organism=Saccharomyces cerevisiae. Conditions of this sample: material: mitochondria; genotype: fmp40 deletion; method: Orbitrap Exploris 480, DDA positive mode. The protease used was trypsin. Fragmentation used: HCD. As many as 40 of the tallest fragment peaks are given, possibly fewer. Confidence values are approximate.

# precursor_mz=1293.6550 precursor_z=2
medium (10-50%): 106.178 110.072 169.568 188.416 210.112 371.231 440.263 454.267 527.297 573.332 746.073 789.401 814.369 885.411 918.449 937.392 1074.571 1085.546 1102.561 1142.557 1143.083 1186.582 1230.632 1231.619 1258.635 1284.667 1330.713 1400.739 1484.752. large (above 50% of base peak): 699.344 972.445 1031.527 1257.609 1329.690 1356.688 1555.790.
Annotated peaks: 440.26 (y4) | 527.30 (y5 +S) | 699.34 (y7 +GD) | 814.37 (y8 +N(+0.98)) | 885.41 (y9 +A) | 972.45 (y10 +S) | 1186.58 (y12 +TI) | 1257.61 (y13 +A) | 1356.69 (y14 +V) | 1484.75 (y15 +Q) | 1555.79 (y16 +A) | 371.23 (b3 +KEI) | 573.33 (b5 +TT) | 789.40 (b7 +SE) | 918.45 (b8 +E) | 1031.53 (b9 +I) | 1102.56 (b10 +A) | 1230.63 (b11 +Q) | 1329.69 (b12 +V) | 1400.74 (b13 +A) | 1142.56 (b22 2+) | 454.27 (b4-H2O) | 1085.55 (b10-NH3) | 1074.57 (a10) | 1284.67 (precursor-H2O 2+) | 110.07 (imm(H))
Shortlist:
#1 KEITTSEEIAQVATISAN(+0.98)GDSHVGK [99%]
Mods: deamidation on N18 | Matched intensity: 86% | From protein: Heat shock protein 60, mitochondrial (HSP60, P19882) | Taxon: Saccharomyces cerevisiae | Precursor neutral mass: 2585.295 Da | Stretches of unproven order: K1-I3, S6-E7, T14-I15, G19-D20, V23-K25